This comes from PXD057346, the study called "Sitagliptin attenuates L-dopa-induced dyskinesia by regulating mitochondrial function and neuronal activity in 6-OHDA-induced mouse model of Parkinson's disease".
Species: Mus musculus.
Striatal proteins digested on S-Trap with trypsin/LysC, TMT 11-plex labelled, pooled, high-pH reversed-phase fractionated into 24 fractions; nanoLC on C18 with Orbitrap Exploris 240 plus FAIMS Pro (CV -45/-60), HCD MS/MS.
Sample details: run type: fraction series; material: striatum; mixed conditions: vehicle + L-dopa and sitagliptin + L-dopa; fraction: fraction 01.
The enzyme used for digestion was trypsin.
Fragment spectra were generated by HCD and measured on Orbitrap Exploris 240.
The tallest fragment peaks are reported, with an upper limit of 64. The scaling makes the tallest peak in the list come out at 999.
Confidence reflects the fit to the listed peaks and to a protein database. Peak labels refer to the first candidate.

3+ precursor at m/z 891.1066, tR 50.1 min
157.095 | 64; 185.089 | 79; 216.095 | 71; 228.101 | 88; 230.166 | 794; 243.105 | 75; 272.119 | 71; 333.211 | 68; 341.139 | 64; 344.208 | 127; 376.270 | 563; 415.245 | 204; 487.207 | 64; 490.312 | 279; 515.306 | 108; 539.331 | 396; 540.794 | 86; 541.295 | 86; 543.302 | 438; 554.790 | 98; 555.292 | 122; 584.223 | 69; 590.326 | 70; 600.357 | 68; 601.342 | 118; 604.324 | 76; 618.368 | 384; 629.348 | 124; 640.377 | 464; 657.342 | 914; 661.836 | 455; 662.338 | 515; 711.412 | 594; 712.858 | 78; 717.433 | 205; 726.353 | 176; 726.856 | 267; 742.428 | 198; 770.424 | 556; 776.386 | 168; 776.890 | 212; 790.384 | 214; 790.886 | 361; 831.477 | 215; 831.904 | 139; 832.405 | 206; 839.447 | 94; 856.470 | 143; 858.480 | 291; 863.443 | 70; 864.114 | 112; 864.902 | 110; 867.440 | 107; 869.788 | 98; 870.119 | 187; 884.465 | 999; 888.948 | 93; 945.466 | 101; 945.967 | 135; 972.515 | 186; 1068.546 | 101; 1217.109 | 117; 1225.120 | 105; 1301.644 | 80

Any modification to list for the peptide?
Yes. Mods: a TMT 6/10/11-plex tag on the N-terminus and a TMT 6/10/11-plex tag on K20.

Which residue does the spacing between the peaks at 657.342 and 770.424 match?
The residue matching the gap of 113.082 is leucine or isoleucine (L/I), residue mass 113.084.

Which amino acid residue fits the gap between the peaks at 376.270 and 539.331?
It works out to 163.061, which fits tyrosine (Y) (residue mass 163.063).

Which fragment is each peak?
376.27 y1 +K(+229.16); 539.33 y2 +Y; 640.38 y3 +T; 711.41 y4 +A; 858.48 y5 +F; 972.52 y6 +N; 1301.64 y9 +NSQ; 344.21 b1 +(+229.16)-N; 415.25 b2 +A; 543.30 b3 +Q; 657.34 b4 +N; 770.42 b5 +I; 884.47 b6 +N; 1068.55 b8 +PS; 867.44 b6-NH3; 515.31 a3; 629.35 a4; 742.43 a5; 856.47 a6; 157.10 int. PS-CO; 185.09 int. PS; 216.10 int. SQ; 243.11 int. QN; 272.12 int. PSS; 487.21 int. PSSSQ; 230.17 intact tag

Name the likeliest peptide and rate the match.
(+229.16)-NAQNINPSSSQNSQNFATYK(+229.16) [very strong]

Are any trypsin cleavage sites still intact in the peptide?
Zero missed sites.